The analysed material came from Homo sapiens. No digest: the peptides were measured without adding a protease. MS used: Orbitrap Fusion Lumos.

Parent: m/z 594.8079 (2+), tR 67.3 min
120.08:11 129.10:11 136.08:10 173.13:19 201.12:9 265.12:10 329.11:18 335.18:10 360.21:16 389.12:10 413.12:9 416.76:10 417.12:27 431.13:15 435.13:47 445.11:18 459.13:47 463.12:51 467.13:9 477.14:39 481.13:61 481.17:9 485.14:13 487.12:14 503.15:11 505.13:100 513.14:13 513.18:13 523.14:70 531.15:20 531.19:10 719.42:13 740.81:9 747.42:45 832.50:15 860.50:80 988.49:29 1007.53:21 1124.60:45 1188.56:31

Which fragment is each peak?
y2 329.11
y7 988.49
b2 201.12
b6 747.42
b7 860.50
b8 1007.53
y2-CH4SO 265.12
a2 173.13
a6 719.42
a7 832.50
imm. Y 136.08

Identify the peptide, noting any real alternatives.
SLYRNILM[Oxidation]Y (very strong, 99%)

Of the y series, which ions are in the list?
y2 and y7.

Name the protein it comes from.
ATPase family AAA domain-containing protein 3A (ATAD3A, Q9NVI7), residues 343 to 351.